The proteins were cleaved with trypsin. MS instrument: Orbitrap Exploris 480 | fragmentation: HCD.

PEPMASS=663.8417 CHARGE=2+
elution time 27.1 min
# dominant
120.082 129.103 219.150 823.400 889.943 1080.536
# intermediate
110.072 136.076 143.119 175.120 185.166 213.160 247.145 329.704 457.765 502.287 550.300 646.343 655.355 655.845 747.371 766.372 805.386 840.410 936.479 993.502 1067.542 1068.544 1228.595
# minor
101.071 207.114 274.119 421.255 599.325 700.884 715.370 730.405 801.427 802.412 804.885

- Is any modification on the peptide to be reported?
  Nope.

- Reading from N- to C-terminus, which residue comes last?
  It is arginine (R).

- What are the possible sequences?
  1) VFSGLGSEEFVR	99%

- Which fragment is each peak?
    175.120 y1
  421.255 y3
  550.300 y4
  766.372 y6
  823.400 y7
  936.479 y8
  993.502 y9
  1080.536 y10
  247.145 b2
  805.386 y7-H2O
  219.150 a2
  120.082 Imm-F

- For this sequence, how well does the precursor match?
  The mass error is +5.5 ppm, as the calculated m/z is 663.8381.

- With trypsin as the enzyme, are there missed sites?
  Count: 0.

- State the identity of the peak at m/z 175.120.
  The ion y1 accounts for m/z 175.120: the last residue (R), charge 1+.